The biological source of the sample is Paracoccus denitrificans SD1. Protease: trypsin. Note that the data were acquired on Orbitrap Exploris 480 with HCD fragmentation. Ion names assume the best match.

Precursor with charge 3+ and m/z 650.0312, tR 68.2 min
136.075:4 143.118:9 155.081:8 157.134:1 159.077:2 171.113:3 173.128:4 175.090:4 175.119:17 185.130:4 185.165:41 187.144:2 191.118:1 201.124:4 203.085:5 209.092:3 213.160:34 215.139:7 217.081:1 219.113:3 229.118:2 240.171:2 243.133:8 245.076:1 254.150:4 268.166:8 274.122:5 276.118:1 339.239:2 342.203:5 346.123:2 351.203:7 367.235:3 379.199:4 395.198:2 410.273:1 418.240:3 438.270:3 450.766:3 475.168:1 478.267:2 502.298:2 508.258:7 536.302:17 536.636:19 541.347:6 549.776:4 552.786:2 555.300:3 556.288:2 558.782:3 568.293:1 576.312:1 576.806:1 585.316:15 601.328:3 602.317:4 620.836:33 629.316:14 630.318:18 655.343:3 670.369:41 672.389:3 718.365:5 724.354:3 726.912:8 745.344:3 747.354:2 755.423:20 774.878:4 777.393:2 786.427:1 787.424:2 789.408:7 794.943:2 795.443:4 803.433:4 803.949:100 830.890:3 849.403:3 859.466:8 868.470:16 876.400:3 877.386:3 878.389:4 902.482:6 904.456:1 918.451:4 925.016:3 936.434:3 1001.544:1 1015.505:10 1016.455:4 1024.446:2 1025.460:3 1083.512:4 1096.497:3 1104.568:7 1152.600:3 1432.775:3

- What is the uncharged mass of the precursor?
  The value is 1947.072 Da, the product of (m/z − 1.00728) and 3.

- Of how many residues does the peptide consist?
  The peptide is 18 residues long.

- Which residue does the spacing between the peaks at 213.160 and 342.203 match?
  Delta = 129.043; match: glutamate (E) (residue mass 129.043).

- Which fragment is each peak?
  175.119 y1
502.298 y4
450.766 y7^2+
585.316 y10^2+
620.836 y11^2+
670.369 y12^2+
726.912 y13^2+
755.423 y14^2+
803.949 y15^2+
536.302 y15^3+
868.470 y16^2+
925.016 y17^2+
213.160 b2
342.203 b3
1152.600 y10-NH3
576.312 y10-H2O^2+
576.806 y10-NH3^2+
794.943 y15-H2O^2+
795.443 y15-NH3^2+
859.466 y16-H2O^2+
478.267 b5-H2O
185.165 a2
143.118 int. GI-CO
155.081 int. PG
171.113 int. GI
215.139 int. LE-CO
243.133 int. LE
268.166 int. PGI
367.235 int. PGIV
438.270 int. PGIVA
536.636 y15^3+ 13C

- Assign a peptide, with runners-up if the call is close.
  #1 VLEPGIVAPGDRLELVDR, 0.99